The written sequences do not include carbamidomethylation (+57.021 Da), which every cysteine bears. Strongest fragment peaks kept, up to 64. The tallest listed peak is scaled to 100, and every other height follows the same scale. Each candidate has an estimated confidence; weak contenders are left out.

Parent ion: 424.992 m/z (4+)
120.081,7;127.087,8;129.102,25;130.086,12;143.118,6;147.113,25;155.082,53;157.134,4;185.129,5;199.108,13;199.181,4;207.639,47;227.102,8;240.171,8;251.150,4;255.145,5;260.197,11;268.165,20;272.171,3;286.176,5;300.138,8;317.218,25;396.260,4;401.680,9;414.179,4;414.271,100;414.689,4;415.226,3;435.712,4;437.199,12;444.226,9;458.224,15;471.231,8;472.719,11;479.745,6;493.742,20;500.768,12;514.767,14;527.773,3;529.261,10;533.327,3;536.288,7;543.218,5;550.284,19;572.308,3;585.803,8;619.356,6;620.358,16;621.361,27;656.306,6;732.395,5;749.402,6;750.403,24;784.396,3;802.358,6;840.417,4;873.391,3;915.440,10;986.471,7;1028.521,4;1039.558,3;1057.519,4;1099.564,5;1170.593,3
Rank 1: MKEFHELIAAIPGIK
Est. probability: 0.99
Modified residues: none
Molecular formula: C79H129N19O20S
Intensity explained: 60%
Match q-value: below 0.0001
Measured neutral mass: 1695.939 Da
Order not shown by the fragments: M1-E6
Annotation:
mz,ion
120.081,immonium F
127.087,int(PG-CO)
129.102,y1-H2O+
130.086,y1-NH3+
147.113,y1+
155.082,int(PG)
157.134,int(IA-CO)
185.129,int(IA)
207.639,y4++
260.197,y2+
268.165,int(IPG)
317.218,y3+
396.260,y4-H2O+
401.680,b6++
414.179,int(EFH)
414.271,y4+
458.224,b7++
514.767,b8++
543.218,int(EFHE)
550.284,b9++
585.803,b10++
802.358,b6+
915.440,b7+
1028.521,b8+
1099.564,b9+
1170.593,b10+

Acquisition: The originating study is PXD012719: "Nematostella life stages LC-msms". The sample comes from Nematostella vectensis. The peptides result from digestion with trypsin. For these measurements the instrument was Q Exactive and fragmentation was done by HCD.